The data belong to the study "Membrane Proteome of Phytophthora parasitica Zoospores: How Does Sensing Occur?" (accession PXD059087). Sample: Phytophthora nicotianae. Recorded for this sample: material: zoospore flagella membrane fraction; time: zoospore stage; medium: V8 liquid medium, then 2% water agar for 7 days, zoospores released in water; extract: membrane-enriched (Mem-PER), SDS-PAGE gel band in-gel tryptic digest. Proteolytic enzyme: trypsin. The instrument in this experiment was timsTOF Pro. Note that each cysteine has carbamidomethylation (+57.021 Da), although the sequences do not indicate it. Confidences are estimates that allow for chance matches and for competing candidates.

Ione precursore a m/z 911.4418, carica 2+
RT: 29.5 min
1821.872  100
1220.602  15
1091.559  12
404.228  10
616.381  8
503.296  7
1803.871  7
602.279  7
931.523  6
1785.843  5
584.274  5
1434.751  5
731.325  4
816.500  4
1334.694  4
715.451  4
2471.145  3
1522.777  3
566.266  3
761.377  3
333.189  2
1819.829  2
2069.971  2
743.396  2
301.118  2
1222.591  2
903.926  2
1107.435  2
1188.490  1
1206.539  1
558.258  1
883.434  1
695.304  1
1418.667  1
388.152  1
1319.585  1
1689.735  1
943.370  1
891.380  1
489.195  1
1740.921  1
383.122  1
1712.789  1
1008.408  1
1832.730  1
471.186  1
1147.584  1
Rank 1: GGDASTIECDTVLVATGR
Confidence: 99%
PTMs: only the fixed ones | Chemical formula: C73H124N22O30S | Precursor mass error: +6.4 ppm | Matched intensity: 79% | Bond coverage: 12 of 17
Ion assignments: b4 at 301.12, y3 at 333.19, b5 at 388.15, y4 at 404.23, b6-18 at 471.19, b6 at 489.20, y5 at 503.30, b7-18 at 584.27, b7 at 602.28, y6 at 616.38, y7 at 715.45, b8 at 731.33, y8 at 816.50, y9 at 931.52, y10 at 1091.56, b11 at 1107.44, b12-18 at 1188.49, y11 at 1220.60, b13 at 1319.59, b14 at 1418.67, y13 at 1434.75, p at 1821.87